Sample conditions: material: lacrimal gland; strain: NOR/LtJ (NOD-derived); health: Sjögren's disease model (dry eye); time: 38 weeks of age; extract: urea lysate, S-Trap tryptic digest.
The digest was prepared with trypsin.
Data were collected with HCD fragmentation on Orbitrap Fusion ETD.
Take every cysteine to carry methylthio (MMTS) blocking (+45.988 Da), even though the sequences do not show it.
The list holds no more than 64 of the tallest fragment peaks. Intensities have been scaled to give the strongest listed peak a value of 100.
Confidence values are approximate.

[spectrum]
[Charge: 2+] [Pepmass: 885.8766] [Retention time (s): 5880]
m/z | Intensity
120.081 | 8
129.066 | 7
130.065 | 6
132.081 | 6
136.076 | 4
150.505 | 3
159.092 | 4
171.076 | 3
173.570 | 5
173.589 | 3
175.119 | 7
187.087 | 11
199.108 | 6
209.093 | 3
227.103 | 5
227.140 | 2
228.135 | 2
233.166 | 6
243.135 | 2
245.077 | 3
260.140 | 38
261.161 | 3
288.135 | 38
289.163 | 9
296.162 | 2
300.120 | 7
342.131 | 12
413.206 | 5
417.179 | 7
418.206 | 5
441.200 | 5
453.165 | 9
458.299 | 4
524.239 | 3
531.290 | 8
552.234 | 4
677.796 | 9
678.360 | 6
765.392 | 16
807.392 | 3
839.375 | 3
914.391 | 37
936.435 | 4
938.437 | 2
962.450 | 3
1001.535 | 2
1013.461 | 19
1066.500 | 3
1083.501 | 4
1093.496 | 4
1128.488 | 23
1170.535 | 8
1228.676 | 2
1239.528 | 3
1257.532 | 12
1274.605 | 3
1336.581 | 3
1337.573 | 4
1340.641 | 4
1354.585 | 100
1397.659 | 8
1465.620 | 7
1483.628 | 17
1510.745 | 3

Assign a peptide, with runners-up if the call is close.
TWEPEDVCSFLENR
Match probability: 99%
Alternative assignments: none found

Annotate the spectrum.
175.12 -> y1, 289.16 -> y2, 418.21 -> y3, 531.29 -> y4, 678.36 -> y5, 765.39 -> y6, 914.39 -> y7, 1013.46 -> y8, 1128.49 -> y9, 1257.53 -> y10, 1354.59 -> y11, 677.80 -> y11 2+, 1483.63 -> y12, 288.14 -> b2, 417.18 -> b3, 1239.53 -> y10-H2O, 1336.58 -> y11-H2O, 1465.62 -> y12-H2O, 260.14 -> a2, 199.11 -> int EP-CO, 209.09 -> int EP-H2O, 227.10 -> int EP, 233.17 -> int FL-CO, 243.14 -> int LE, 245.08 -> int ED, 261.16 -> int FL, 342.13 -> int PED, 441.20 -> int PEDV, 120.08 -> F immonium, 159.09 -> W immonium, 1337.57 -> y11-H2O isotope

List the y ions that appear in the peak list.
y1, y2, y3, y4, y5, y6, y7, y8, y9, y10, y11 and y12.